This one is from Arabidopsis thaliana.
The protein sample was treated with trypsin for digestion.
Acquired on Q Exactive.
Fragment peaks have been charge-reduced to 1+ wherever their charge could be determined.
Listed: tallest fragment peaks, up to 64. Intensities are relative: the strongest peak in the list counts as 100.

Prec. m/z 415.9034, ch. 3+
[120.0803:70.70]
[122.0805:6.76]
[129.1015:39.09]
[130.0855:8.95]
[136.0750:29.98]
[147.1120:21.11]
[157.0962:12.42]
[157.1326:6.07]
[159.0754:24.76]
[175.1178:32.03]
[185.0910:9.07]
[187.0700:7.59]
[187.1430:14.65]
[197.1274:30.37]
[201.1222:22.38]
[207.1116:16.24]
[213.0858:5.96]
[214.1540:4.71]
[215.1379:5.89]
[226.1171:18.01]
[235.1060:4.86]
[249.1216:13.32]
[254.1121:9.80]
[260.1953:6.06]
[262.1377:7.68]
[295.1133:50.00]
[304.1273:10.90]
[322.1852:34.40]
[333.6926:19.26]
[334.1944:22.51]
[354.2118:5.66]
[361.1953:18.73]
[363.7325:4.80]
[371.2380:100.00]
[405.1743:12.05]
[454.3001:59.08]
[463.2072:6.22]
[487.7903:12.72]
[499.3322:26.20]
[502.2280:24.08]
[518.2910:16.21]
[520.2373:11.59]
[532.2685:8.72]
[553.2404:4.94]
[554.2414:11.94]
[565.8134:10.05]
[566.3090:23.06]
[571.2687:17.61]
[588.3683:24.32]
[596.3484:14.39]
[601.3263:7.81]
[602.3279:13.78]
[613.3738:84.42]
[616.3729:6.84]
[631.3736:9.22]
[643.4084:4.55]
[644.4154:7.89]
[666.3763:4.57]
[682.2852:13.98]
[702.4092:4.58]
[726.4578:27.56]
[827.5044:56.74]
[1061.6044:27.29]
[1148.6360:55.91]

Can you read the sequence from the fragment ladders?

The neutral mass is 1244.688 Da for the 3+ precursor at m/z 415.9034.

From the C-terminus, the y series, with water plus one proton (19.018) as its origin:
y1 175.1178: +156.1000 = R
y3 371.2380: +196.1202 = a gap that could be P + V
y4 499.3322: +128.0942 = K
y5 613.3738: +114.0416 = N
y6 726.4578: +113.0840 = L/I
y7 827.5044: +101.0466 = T
y9 1061.6044: +234.1000 = a gap that could be A + Y, or F + S, or H + P
y10 1148.6360: +87.0316 = S
The whole peptide (MH+) lies 97.06 above the last y ion, matching P

b series, reading in from the N-terminus, initial value a proton (1.007):
b2 185.0910: +184.0837 = a gap that could be P + S
b ion 520.2373: +335.1463 = residues not identified by this step

From these steps alone: PS[234.1000 Da]TLNK[196.1202 Da]R. L = Leu or Ile.

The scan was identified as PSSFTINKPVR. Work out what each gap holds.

234.1000 = SF (calculated 234.100)
196.1202 = PV (calculated 196.121)
The peptide's calculated mass is 1244.688 Da.

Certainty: near certain
Peak assignments:
120.08 imm. F
157.10 a2
175.12 y1
185.09 b2
187.14 int(TI-CO)
197.13 int(PV)
207.11 int(SF-CO)
215.14 int(TI)
235.11 int(SF)
249.12 int(FT)
254.11 b3-H2O
354.21 y3-NH3
363.73 y6(2+)
371.24 y3
487.79 y8(2+)
499.33 y4
502.23 b5-H2O
520.24 b5
565.81 y10-H2O(2+)
566.31 y10-NH3(2+)
596.35 y5-NH3
613.37 y5
726.46 y6
827.50 y7
1061.60 y9
1148.64 y10